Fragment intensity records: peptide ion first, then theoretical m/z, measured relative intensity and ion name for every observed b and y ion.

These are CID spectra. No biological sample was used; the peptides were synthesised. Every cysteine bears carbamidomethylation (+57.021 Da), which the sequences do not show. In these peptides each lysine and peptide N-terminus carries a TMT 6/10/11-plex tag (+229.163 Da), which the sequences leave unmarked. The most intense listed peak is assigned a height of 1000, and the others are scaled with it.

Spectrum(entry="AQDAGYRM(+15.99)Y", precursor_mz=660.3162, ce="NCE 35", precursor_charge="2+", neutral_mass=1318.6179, productMz=[544.293, 776.340, 496.262, 569.779, 615.330, 835.415], y=[1000, 526, 211, 53, 53, 53], ann=["b3+", "y6+", "b7++", "b8++", "b4+", "b6+"])

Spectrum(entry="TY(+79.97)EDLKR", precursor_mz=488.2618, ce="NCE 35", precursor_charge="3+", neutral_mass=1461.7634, productMz=[323.234, 644.833, 818.317, 380.748, 175.119, 645.461, 703.290, 331.218, 445.269, 266.692, 574.248, 566.784, 931.401], y=[1000, 410, 380, 160, 90, 90, 60, 50, 50, 40, 20, 10, 10], ann=["y3++", "b6++", "b4+", "y4++", "y1+", "y3+", "b3+", "b1+", "y5++", "y2++", "b2+", "y6++", "b5+"])

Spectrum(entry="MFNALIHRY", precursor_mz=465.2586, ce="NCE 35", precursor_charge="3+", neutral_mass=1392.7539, productMz=[588.325, 475.241, 693.359, 806.443, 622.322, 294.666, 351.208, 701.409, 238.124, 338.182, 528.797, 508.279, 361.211, 386.727, 919.527, 606.847, 772.446, 443.748], y=[1000, 790, 790, 330, 300, 220, 170, 160, 150, 110, 80, 70, 60, 60, 40, 20, 20, 10], ann=["y4+", "y3+", "b4+", "b5+", "b3+", "y4++", "y5++", "y5+", "y3++", "y2+", "b7++", "b2+", "b1+", "y6++", "b6+", "b8++", "y6+", "y7++"])

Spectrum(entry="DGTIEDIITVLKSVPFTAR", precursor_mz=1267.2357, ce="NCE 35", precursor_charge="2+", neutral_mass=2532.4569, productMz=[1095.141, 860.420, 1674.052, 1447.883, 1086.588, 591.325, 837.529, 973.504, 1247.767, 1560.968, 1134.683, 777.425, 1346.836, 745.393, 1789.078, 1757.046, 503.266, 895.043, 1187.636, 1918.121, 616.350, 972.077, 690.393, 1399.788, 1943.146, 1180.180, 922.543, 1286.704, 1844.078, 879.027, 724.445, 780.987, 402.219, 673.922, 959.564, 1016.106, 1066.630, 1144.661, 1094.137], y=[1000, 710, 450, 380, 330, 290, 260, 250, 240, 240, 200, 180, 140, 120, 110, 100, 90, 90, 90, 90, 80, 80, 70, 70, 70, 60, 50, 50, 50, 40, 30, 30, 20, 20, 20, 20, 20, 20, 10], ann=["y18++", "b6+", "y13+", "y11+", "b8+", "y5+", "y13++", "b7+", "y9+", "y12+", "y8+", "y7+", "y10+", "b5+", "y14+", "b12+", "b3+", "y14++", "b9+", "y15+", "b4+", "b14++", "y6+", "b11+", "b14+", "b18++", "b13++", "b10+", "b13+", "b12++", "y11++", "y12++", "b2+", "y10++", "y15++", "y16++", "y17++", "b17++", "b16++"])

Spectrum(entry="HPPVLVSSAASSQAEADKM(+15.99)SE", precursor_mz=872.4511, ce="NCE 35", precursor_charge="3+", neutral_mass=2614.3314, productMz=[745.912, 854.413, 781.430, 1117.657, 845.952, 938.984, 1054.492, 1125.530, 881.470, 925.450, 594.851, 638.367, 739.386, 828.883, 559.332, 773.487, 1253.588, 367.229, 1188.694, 382.128, 714.330, 1125.062, 1340.620, 1427.652, 387.247, 436.781, 660.403, 670.814, 749.848, 480.297, 681.883, 785.367, 563.268, 627.298, 959.588, 978.475, 1275.726, 1498.689, 330.705, 1028.009, 523.813, 921.933, 1046.620, 1191.130, 1362.758, 427.710, 463.229, 1076.536, 1490.816], y=[1000, 780, 770, 770, 760, 460, 380, 350, 330, 330, 260, 210, 210, 160, 120, 90, 90, 80, 80, 70, 70, 70, 70, 70, 60, 60, 60, 60, 60, 50, 50, 50, 40, 40, 40, 40, 40, 40, 30, 30, 20, 20, 20, 20, 20, 10, 10, 10, 10], ann=["b13++", "y5+", "b14++", "b9+", "b15++", "b17++", "y7+", "y8+", "b16++", "y6+", "b10++", "b11++", "y4+", "y14++", "b9++", "b5+", "y9+", "b1+", "b10+", "y3+", "y11++", "y20++", "y10+", "y11+", "b5++", "b6++", "b4+", "y10++", "y12++", "b7++", "b12++", "y13++", "y8++", "y9++", "b7+", "y17++", "b11+", "y12+", "b4++", "y18++", "b8++", "y16++", "b8+", "b19++", "b12+", "y5++", "y6++", "y19++", "b13+"])

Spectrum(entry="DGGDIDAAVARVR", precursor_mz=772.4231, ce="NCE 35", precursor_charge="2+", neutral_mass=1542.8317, productMz=[742.468, 600.394, 802.378, 345.197, 574.267, 970.579, 1199.649, 685.367, 371.738, 485.793, 1043.521, 635.833, 687.351, 671.431, 1369.727, 459.240, 501.326, 543.307, 857.495, 873.415, 944.452, 274.187, 402.219, 429.251, 430.288, 571.817, 1114.558], y=[1000, 730, 500, 340, 340, 300, 220, 200, 130, 110, 70, 50, 50, 40, 40, 20, 20, 20, 20, 20, 20, 10, 10, 10, 10, 10, 10], ann=["y7+", "y5+", "b6+", "b1+", "b4+", "y9+", "y12+", "b12++", "y7++", "y9++", "b9+", "b11++", "b5+", "y6+", "b12+", "b3+", "y4+", "y10++", "y8+", "b7+", "b8+", "y2+", "b2+", "y8++", "y3+", "y11++", "b10+"])

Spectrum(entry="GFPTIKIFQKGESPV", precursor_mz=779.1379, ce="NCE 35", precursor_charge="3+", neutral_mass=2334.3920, productMz=[951.577, 745.445, 608.397, 551.855, 681.931, 1061.137, 845.493, 1017.621, 434.260, 1120.620, 973.552, 795.985, 953.100, 1025.111, 924.589, 287.192, 632.361, 1233.704, 852.527, 903.050, 617.356, 1102.703, 1215.786, 1362.855], y=[1000, 862, 517, 483, 448, 414, 345, 310, 276, 276, 241, 207, 207, 207, 172, 138, 138, 138, 103, 103, 69, 69, 34, 34], ann=["y13++", "b5+", "b7++", "b6++", "b8++", "b13++", "y6+", "b12++", "b2+", "y8+", "y7+", "y10++", "b11++", "y14++", "b10++", "b1+", "b4+", "y9+", "y11++", "y12++", "y9++", "b6+", "b7+", "b8+"])